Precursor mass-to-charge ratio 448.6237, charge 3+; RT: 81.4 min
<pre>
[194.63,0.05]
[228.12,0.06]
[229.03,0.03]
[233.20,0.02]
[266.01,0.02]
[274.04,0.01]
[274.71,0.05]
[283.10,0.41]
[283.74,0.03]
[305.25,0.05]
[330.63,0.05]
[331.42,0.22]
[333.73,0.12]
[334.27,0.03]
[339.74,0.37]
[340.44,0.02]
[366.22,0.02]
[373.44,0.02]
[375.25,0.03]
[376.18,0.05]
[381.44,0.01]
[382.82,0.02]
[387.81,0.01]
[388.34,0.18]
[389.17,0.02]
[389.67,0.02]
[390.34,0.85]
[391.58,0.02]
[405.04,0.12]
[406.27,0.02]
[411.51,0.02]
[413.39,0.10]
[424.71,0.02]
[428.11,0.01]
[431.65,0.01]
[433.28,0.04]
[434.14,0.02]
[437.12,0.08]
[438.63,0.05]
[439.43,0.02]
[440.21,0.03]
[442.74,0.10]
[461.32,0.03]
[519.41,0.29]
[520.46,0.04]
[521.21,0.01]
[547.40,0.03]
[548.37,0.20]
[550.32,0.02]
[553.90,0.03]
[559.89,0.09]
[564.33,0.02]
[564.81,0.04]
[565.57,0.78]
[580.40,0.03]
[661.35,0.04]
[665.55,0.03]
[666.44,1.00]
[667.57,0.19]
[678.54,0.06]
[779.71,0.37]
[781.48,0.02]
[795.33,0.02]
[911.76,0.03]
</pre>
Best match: [+304.2071]-TIFGGIK[+304.2071] (40%); alternatively [+304.2071]-TLFGGLK[+304.2071] (40%)
I/L variants: identical fragment masses.
Observed mass: 1342.849 Da
Annotation for the leading candidate: y2 2+ 283.10 | y4-NH3 2+ 331.42 | b3 2+ 333.73 | y4 2+ 339.74 | y5 2+ 413.39 | p-H2O 3+ 442.74 | b2 519.41 | b2 isotope 520.46 | y2-NH3 547.40 | y2 564.33 | b3 666.44 | b3 isotope 667.57 | y4 678.54

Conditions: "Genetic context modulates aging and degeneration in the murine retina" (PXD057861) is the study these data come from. Species sampled: Mus musculus. Sample details: material: retina; mixed conditions: nine mouse strains at 4, 12 and 18 months, both sexes, plus pooled carrier channel. The protein sample was treated with trypsin for digestion. Instrument used: Orbitrap Eclipse. Fragmentation used: CID. Expect fragment mass errors of up to 0.5 m/z.